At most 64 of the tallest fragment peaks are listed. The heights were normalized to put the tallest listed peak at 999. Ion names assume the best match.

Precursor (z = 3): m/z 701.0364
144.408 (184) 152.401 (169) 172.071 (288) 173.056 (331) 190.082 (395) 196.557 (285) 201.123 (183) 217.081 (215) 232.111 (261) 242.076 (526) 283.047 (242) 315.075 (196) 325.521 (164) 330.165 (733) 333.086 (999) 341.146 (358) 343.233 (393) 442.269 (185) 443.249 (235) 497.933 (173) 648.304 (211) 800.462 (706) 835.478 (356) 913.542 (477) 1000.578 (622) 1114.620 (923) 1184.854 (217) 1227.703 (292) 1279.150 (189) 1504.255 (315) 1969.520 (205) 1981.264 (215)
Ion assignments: GN internal (172.07); b2 (173.06); LS internal (201.12); SE internal (217.08); b3-18 (315.08); LSE internal (330.17); b3 (333.09); y3 (343.23); LSEL internal (443.25); y8 (800.46); y16^2 (835.48); y9 (913.54); y10 (1000.58); y11 (1114.62); y12 (1227.70)
Putative IDs: {"DGC(cam)VLSELINSLSAGNKPVK": "good, 90%"}
Modified residues: carbamidomethylation on C3; Formula: C89H153N25O31S; Monoisotopic mass: 2100.0885 Da; Cleavages seen: 9 of 19; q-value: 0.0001; Protein match: Transgelin (TAGLN, A0A671TGS5); Protein's organism: Sparus aurata; Precursor neutral mass: 2100.087 Da

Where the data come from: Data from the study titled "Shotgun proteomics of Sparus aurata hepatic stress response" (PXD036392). Source species: Sparus aurata. Sample conditions: material: liver; trial: net handling; time: 45 days. The protease used was trypsin. The data come from Q Exactive.